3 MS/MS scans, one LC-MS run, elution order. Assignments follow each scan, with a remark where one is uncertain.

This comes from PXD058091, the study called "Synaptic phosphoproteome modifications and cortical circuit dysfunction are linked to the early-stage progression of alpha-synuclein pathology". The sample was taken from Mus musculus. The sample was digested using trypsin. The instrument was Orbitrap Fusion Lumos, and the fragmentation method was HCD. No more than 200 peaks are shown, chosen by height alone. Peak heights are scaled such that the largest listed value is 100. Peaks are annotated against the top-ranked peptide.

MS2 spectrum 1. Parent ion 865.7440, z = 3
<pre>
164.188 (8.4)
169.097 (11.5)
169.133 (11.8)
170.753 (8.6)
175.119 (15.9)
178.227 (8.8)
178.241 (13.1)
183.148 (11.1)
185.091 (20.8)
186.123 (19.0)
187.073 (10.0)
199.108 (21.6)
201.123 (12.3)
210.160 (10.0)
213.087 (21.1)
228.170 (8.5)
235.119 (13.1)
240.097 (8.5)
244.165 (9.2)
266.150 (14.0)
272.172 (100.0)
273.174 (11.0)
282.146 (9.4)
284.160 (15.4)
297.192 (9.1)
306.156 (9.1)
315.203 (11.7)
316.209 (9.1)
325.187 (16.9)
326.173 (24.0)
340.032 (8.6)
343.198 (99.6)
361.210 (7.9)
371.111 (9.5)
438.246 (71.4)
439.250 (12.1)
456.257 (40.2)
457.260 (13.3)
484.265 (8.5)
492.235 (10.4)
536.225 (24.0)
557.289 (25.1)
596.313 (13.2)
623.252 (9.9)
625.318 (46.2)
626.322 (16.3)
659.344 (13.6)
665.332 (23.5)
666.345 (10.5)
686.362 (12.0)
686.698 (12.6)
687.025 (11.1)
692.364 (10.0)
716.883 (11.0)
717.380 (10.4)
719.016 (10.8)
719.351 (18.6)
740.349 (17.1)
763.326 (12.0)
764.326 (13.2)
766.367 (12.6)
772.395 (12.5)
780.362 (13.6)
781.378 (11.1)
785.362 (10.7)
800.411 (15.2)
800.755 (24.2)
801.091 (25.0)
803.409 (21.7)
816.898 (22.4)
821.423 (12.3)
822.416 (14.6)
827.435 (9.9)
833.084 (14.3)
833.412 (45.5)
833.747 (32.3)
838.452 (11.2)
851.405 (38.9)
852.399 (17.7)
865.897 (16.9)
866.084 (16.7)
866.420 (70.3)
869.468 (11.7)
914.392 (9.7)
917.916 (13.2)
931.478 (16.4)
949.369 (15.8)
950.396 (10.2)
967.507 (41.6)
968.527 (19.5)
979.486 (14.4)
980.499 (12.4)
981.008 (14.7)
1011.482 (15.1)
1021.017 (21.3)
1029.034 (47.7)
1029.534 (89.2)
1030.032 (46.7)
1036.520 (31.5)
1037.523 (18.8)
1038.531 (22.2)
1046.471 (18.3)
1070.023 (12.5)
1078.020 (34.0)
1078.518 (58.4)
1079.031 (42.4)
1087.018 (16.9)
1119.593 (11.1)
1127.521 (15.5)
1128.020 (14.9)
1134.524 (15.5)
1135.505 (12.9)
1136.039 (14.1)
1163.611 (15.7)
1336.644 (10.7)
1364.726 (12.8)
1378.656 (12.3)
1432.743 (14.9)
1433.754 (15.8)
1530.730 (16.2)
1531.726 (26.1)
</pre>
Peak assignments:
y2: 272.172
b3: 343.198
y4-H3PO4: 438.246
y21-H3PO4 2+ isotope: 1078.518
internal-PPTTVE: 625.318
b9: 967.507
y21-H3PO4 2+: 1078.020
y15-H3PO4 isotope: 1531.726
y4: 536.225
b3-NH3: 326.173
b3-H2O: 325.187
internal-PPTTVE isotope: 626.322
y15-H3PO4: 1530.730
y1: 175.119
y9-H3PO4: 949.369
b11: 1163.611
internal-PVS: 284.160
p-H3PO4 3+: 833.084
internal-PVS-H2O: 266.150
y6-H3PO4: 596.313
b21-H2O 2+: 1070.023
y4-H3PO4 isotope: 439.250
a3: 315.203
b8: 838.452
y2 isotope: 273.174
b2-H2O: 210.160
y5: 623.252
b2: 228.170
b9 2+: 484.265
Call: KVDPPTTVEPVSLGKADS(+79.97)ASPS(+79.97)PR (confidence 0.55); KVDPPTTVEPVSLGKADS(+79.97)AS(+79.97)PSPR (confidence 0.40)
Too few site-determining ions to place the modification firmly.
Protein match: G protein-regulated inducer of neurite outgrowth 1 (Gprin1, Q3UNH4) | Protein's organism: Mus musculus | Precursor neutral mass: 2594.210 Da

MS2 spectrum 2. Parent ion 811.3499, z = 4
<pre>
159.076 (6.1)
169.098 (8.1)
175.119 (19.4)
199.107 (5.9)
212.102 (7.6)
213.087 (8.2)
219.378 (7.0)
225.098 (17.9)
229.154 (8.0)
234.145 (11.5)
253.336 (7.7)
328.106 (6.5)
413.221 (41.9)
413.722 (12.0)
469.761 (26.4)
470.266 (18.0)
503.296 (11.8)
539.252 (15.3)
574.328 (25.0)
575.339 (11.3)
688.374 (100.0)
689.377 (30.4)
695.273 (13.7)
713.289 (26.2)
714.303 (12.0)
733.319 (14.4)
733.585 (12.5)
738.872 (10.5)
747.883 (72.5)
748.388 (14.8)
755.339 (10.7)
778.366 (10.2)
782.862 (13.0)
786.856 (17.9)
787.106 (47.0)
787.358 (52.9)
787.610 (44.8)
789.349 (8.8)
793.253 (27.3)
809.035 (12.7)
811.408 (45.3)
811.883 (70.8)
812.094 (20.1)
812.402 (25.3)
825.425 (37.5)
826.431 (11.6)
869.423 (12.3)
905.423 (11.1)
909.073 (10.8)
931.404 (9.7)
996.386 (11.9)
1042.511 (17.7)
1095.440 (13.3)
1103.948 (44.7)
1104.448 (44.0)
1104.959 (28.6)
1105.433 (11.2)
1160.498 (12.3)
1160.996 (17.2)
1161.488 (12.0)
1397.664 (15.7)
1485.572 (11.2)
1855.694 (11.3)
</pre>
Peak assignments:
y6: 688.374
p-H3PO4 4+ 2nd isotope: 787.358
p-H3PO4 4+ isotope: 787.106
p-H3PO4 4+ 3rd isotope: 787.610
b20-H3PO4 2+: 1103.948
b20-H3PO4 2+ isotope: 1104.448
y7 2+: 413.221
y7: 825.425
y6 isotope: 689.377
b20-H3PO4 2+ 2nd isotope: 1104.959
y8 2+: 469.761
y5: 574.328
y1: 175.119
y8 2+ isotope: 470.266
p-H3PO4 4+: 786.856
b21-H3PO4 2+ isotope: 1160.996
b19 2+: 1095.440
b21-H3PO4 2+: 1160.498
b21-H3PO4 2+ 2nd isotope: 1161.488
y7 2+ isotope: 413.722
y4: 503.296
y7 isotope: 826.431
b2-NH3: 199.107
Call: KSHS(+79.97)ANDSEEFFREDDSGADLHNATNLR (confidence 0.35); KS(+79.97)HSANDSEEFFREDDSGADLHNATNLR (confidence 0.20); KSHSANDS(+79.97)EEFFREDDSGADLHNATNLR (confidence 0.20); KSHSANDSEEFFREDDS(+79.97)GADLHNATNLR (confidence 0.15)
Too few site-determining ions to place the modification firmly.
Precursor neutral mass: 3241.370 Da

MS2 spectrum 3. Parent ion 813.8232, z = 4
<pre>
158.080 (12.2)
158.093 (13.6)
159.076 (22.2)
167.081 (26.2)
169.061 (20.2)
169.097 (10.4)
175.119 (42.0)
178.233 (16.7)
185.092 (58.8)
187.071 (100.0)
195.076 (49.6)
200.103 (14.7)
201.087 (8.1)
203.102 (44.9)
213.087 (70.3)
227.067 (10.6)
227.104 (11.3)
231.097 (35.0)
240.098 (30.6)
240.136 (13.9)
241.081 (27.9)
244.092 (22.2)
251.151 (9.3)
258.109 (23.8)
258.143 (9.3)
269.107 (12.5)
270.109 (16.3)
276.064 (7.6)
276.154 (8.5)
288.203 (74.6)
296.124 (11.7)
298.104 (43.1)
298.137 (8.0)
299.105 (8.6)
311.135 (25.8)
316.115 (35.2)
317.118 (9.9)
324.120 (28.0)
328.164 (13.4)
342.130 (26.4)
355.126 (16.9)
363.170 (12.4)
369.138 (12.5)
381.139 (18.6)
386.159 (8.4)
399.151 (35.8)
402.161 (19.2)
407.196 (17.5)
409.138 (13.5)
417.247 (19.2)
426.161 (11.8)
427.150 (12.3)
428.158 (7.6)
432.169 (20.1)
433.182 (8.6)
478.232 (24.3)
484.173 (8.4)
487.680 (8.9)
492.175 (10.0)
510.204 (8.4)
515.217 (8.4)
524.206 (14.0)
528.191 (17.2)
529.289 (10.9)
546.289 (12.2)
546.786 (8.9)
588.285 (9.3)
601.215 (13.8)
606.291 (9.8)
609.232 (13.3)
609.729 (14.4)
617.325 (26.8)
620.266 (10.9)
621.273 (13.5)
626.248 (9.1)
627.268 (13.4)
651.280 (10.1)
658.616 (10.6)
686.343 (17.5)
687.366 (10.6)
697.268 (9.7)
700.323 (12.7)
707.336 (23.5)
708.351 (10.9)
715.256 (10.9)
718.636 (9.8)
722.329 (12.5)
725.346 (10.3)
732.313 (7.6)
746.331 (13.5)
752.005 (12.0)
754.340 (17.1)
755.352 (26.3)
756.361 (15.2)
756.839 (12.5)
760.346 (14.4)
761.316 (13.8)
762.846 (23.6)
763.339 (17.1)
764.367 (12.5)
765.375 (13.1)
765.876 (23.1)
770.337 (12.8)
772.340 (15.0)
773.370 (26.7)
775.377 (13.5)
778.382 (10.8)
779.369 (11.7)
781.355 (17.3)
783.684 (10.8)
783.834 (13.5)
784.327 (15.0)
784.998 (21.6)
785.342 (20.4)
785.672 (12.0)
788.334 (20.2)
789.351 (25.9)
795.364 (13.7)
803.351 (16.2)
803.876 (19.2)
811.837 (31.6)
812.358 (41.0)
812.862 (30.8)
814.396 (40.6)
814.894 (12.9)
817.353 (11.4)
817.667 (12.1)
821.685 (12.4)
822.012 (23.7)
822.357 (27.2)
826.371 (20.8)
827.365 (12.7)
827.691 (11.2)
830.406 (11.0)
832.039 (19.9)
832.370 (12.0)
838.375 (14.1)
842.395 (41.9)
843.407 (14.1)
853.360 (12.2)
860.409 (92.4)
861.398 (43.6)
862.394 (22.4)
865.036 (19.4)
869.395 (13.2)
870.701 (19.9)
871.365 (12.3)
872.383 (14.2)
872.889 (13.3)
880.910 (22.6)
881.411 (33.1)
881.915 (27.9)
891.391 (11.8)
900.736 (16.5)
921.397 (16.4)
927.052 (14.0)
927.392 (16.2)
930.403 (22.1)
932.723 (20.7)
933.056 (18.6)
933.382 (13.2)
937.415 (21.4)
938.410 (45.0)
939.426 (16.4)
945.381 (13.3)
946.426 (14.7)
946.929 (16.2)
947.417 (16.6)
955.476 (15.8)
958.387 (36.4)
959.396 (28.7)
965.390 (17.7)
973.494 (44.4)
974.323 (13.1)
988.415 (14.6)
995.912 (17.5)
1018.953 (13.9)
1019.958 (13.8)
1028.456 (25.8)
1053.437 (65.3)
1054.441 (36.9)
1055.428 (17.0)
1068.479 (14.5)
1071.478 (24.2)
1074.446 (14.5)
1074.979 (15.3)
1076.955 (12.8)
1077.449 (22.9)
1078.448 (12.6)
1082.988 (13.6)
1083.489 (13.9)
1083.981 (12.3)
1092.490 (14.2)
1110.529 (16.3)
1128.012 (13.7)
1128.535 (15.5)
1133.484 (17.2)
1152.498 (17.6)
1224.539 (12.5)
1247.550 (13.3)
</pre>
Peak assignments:
y8-H3PO4: 860.409
y2: 288.203
b2-H2O: 213.087
a2: 203.102
y9-H3PO4: 973.494
internal-EGE-H2O: 298.104
y1: 175.119
y8: 958.387
b4-H2O: 399.151
internal-EGE: 316.115
b2: 231.097
y14-H3PO4 2+: 811.837
y8 isotope: 959.396
y5: 617.325
y7-H3PO4: 773.370
b3-H2O: 342.130
y9: 1071.478
y18-H3PO4 2+ isotope: 1077.449
internal-YMH: 432.169
y3: 417.247
y6-H3PO4: 686.343
b5-H2O: 528.191
y6: 784.327
y1-NH3: 158.093
internal-QAQ: 328.164
y18-H3PO4 2+: 1076.955
y7: 871.365
y4: 546.289
y7-H2O: 853.360
internal-EGE isotope: 317.118
internal-EGE-H2O isotope: 299.105
Call: ETEGEEQAQYMHVGS(+79.97)C(+57.02)QHLSSS(+79.97)AEELR (confidence 0.85)
PTMs: phosphorylation on S15, carbamidomethylation on C16 and phosphorylation on S22 | Bonds covered: 10 of 26 | Protein match: Potassium voltage-gated channel subfamily A member 3 (Kcna3, P16390) | Protein's organism: Mus musculus | Precursor neutral mass: 3251.264 Da